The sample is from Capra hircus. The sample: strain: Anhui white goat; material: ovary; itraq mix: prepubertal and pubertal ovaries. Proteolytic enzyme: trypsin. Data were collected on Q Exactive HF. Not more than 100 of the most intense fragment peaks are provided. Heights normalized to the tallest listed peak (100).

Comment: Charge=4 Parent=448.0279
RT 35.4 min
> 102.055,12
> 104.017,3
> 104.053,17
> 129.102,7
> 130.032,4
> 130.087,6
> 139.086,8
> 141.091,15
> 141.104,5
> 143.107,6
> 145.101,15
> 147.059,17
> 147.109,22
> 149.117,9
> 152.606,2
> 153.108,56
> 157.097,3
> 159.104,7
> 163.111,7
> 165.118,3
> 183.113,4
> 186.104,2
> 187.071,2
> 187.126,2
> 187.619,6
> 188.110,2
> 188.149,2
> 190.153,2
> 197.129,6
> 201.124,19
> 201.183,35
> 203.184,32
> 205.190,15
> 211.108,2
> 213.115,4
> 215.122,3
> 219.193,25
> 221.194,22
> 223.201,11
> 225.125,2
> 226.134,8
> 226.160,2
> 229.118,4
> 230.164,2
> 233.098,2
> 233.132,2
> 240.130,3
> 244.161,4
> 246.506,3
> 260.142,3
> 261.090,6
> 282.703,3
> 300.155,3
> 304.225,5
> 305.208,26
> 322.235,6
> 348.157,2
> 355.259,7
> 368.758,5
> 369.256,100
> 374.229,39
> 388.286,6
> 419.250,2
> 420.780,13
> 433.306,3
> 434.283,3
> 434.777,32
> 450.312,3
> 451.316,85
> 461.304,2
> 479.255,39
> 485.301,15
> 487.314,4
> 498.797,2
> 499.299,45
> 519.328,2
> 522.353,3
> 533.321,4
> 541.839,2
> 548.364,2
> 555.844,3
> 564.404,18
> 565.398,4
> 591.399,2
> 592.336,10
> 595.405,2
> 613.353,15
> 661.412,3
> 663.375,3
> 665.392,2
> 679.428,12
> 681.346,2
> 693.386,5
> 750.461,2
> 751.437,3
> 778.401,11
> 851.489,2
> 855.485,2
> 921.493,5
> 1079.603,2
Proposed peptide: [+304.2054]-K[+304.2054]MEIDLK[+304.2054]
Estimated confidence: 95%
Calculated monoisotopic mass: 1788.0947 Da; Bond coverage: 6 of 6; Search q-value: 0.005; Residues the ladder does not order: none
Ion assignments: 369.26 [b1^2+], 451.32 [y1], 499.30 [b3^2+], 434.78 [b2^2+], 564.40 [y2], 104.05 [Imm-M], 613.35 [b5^2+], 102.06 [Imm-E], 679.43 [y3], 434.28 [y1-NH3], 661.41 [y3-H2O], 282.70 [y2^2+], 555.84 [b4^2+], 433.31 [y1-H2O], 226.16 [y1^2+]